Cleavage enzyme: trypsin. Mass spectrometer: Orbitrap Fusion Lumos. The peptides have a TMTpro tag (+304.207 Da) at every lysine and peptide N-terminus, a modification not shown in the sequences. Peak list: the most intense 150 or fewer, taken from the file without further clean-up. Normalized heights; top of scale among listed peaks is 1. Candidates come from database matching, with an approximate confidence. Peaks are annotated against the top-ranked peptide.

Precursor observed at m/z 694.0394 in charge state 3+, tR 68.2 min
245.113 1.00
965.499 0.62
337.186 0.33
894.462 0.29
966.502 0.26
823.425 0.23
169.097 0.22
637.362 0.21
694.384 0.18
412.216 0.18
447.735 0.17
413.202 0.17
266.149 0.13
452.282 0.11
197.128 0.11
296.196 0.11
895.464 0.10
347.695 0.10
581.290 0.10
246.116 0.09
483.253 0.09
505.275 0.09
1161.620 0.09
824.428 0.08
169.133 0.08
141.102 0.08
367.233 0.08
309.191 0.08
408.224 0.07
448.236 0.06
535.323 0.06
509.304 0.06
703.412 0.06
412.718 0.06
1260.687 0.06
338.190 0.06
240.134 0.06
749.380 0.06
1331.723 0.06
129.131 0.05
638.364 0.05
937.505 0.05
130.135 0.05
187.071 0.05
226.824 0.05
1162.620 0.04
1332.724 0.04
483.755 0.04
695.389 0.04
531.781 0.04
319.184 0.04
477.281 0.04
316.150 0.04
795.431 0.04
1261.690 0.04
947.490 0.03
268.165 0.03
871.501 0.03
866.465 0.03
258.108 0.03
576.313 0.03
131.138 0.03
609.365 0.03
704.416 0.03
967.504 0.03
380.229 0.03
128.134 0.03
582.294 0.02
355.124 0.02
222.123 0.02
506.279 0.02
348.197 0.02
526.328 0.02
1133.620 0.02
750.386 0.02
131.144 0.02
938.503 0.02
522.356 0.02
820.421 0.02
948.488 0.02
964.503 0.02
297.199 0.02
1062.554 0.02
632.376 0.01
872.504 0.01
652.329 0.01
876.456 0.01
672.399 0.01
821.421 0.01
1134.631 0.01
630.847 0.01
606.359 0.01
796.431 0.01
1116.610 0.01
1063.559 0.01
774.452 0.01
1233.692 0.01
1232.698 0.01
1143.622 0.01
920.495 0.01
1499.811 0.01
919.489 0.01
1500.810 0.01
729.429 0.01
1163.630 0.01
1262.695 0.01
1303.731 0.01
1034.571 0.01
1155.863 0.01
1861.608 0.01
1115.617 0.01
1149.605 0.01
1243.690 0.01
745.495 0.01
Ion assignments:
128.134: reporter ion
129.131: reporter ion
130.135: reporter ion
131.138: reporter ion
131.144: reporter ion
141.102: AP-CO internal
169.097: AP internal
169.133: PV-CO internal
187.071: GE internal
197.128: PV internal
240.134: AAP internal
245.113: y2
246.116: y2 isotope
258.108: GEA internal
266.149: PAP internal
268.165: APV internal
296.196: PVV internal
297.199: PVV internal isotope
316.150: y3
337.186: APAP internal
338.190: APAP internal isotope
367.233: APVV internal
413.202: y4
452.282: b1
505.275: PAPAPA internal
506.279: PAPAPA internal isotope
509.304: b2
535.323: PVVAPA internal
581.290: y6
582.294: y6 isotope
609.365: a3
637.362: b3
638.364: b3 isotope
652.329: y7
749.380: y8
750.386: y8 isotope
795.431: a5
796.431: a5 isotope
820.421: y9
821.421: y9 isotope
823.425: b5
824.428: b5 isotope
866.465: a6
876.456: b6-H2O
894.462: b6
895.464: b6 isotope
919.489: y10
920.495: y10 isotope
937.505: a7
938.503: a7 isotope
947.490: b7-H2O
948.488: b7-H2O isotope
965.499: b7
966.502: b7 isotope
967.504: b7 2nd isotope
1062.554: b8
1063.559: b8 isotope
1115.617: y12
1133.620: a9
1134.631: a9 isotope
1161.620: b9
1162.620: b9 isotope
1163.630: b9 2nd isotope
1232.698: a10
1233.692: a10 isotope
1260.687: b10
1261.690: b10 isotope
1262.695: b10 2nd isotope
1303.731: a11
1331.723: b11
1332.724: b11 isotope
1499.811: b13
1500.810: b13 isotope
Best match: FGQGEAAPVVAPAPAPAPE
Reliability: 0.99
Modified residues: only the fixed ones
Elemental formula: C89[13C]7H147N21[15N]2O28
Precursor mass error: +0.1 ppm
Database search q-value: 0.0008
Measured neutral mass: 2079.096 Da